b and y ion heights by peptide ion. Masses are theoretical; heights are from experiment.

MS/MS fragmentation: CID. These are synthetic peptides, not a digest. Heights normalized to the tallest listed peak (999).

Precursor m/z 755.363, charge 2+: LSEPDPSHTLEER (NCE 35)
304.162 130 y2
330.166 30 b3
392.701 40 y6++
427.219 10 b4
433.204 30 y3
484.743 380 y8++
542.246 100 b5
546.288 50 y4
590.783 999 y10++
647.336 140 y5
655.305 50 y11++
698.821 110 y12++
784.395 80 y6
863.389 40 b8
871.427 40 y7
964.437 20 b9
968.480 649 y8
1077.521 20 b10
1083.506 40 y9
1180.559 220 y10
1206.564 100 b11
1335.606 20 b12